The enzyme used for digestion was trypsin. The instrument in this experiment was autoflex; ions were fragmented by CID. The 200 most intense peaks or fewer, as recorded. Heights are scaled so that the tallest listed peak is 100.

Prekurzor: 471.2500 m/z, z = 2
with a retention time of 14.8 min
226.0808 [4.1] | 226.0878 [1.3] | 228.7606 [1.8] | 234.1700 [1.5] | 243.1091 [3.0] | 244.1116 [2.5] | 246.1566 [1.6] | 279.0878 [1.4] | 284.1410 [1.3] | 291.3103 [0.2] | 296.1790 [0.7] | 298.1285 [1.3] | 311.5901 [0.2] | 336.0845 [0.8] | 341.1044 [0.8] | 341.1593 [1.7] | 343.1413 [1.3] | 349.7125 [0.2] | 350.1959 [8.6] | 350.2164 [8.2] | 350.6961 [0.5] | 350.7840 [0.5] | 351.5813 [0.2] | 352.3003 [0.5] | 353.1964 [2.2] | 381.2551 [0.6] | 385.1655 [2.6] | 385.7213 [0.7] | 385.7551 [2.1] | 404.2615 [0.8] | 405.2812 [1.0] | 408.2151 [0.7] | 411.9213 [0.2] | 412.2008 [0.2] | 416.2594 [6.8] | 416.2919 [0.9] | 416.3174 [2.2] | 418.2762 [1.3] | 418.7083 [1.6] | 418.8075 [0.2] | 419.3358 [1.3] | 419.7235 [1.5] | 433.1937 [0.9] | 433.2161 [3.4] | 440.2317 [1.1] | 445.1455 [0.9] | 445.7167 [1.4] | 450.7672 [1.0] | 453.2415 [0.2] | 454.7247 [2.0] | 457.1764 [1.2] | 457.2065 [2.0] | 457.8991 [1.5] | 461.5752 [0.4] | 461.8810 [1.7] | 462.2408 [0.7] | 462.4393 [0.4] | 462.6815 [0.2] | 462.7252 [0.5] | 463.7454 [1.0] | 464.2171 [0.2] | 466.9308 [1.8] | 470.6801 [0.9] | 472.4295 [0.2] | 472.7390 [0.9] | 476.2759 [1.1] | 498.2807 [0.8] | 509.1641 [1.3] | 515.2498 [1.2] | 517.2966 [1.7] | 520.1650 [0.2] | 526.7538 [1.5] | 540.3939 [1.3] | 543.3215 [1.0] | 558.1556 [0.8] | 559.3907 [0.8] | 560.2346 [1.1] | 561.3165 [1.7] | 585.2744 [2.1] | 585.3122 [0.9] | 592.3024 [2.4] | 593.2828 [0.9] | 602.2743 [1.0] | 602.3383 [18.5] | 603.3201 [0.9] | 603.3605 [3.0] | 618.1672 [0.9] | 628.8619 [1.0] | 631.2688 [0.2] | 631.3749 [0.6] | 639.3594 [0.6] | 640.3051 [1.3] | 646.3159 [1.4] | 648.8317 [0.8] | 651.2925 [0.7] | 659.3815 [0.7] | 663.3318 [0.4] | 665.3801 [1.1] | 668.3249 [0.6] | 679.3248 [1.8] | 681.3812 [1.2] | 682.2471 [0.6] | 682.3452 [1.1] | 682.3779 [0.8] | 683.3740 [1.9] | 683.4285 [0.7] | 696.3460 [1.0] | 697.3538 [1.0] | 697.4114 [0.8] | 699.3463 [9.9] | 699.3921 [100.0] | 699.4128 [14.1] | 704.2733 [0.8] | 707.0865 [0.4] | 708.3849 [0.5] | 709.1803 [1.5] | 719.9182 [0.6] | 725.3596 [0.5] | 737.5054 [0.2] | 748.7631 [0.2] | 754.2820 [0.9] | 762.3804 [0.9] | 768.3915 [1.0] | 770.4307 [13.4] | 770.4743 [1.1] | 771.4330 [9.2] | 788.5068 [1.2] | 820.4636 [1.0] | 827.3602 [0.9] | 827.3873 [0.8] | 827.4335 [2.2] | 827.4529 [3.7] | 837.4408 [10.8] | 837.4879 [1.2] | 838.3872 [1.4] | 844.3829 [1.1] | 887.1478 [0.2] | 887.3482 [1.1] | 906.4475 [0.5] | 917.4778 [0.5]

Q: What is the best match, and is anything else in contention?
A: NGAPWGLAR
ID confidence: 0.99

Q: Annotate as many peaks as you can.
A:
| m/z | ion |
|---|---|
| 226.0808 | b3-NH3 |
| 243.1091 | b3 |
| 246.1566 | y2 |
| 284.1410 | int PW |
| 341.1593 | int PWG |
| 350.1959 | y6(2+) |
| 350.6961 | y6(2+)+i |
| 385.7213 | y7(2+) |
| 412.2008 | int GAPW |
| 416.2594 | y4 |
| 462.2408 | precursor-H2O(2+) |
| 585.3122 | y5-NH3 |
| 602.3383 | y5 |
| 679.3248 | b7-NH3 |
| 696.3460 | b7 |
| 699.3921 | y6 |
| 770.4307 | y7 |
| 771.4330 | y7+i |
| 827.4529 | y8 |